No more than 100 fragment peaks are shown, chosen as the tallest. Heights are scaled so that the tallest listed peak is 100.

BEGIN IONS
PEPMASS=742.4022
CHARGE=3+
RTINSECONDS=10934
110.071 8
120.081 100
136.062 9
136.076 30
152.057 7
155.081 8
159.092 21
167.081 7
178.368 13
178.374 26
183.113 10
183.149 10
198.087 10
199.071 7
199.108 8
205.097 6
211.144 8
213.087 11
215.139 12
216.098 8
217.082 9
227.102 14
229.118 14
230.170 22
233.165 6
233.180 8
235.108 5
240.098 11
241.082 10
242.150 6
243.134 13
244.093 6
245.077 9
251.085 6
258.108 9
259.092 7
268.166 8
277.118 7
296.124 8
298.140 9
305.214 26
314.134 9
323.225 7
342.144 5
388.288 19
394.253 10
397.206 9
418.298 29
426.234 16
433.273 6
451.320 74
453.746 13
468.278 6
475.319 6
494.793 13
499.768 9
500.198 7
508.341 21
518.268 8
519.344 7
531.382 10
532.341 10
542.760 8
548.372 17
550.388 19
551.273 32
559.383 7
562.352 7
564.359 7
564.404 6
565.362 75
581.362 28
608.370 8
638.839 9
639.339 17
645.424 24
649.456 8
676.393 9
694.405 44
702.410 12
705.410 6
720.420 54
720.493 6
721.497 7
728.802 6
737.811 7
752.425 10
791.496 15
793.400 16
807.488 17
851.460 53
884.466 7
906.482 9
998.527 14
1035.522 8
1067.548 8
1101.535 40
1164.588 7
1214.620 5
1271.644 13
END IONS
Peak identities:
  120.081 F immonium
  565.362 y3
  451.320 y1
  720.420 b4
  851.460 b5
  694.405 y4
  1101.535 b7
  418.298 b1
  305.214 cleaved tag
  508.341 y2
  807.488 y5
  998.527 b6
  1271.644 b9
  702.410 b4-H2O
  676.393 y4-H2O
  519.344 b2
  244.093 internal EGG
  1214.620 b8
Top hit: [+304.2071]-ITSNMFCLGFLEGGK[+304.2071] (confidence 0.99)
Modifications: a TMTpro tag on the N-terminus and a TMTpro tag on K15
Precursor error: -1.5 ppm

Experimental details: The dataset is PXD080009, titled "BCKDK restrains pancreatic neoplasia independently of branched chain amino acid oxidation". The sample comes from Mus musculus. Sample details: material: pancreas tissue; extract: phosphopeptide enrichment (Fe-NTA). Cleavage enzyme: trypsin. Run on Orbitrap Fusion Lumos, fragmented with HCD.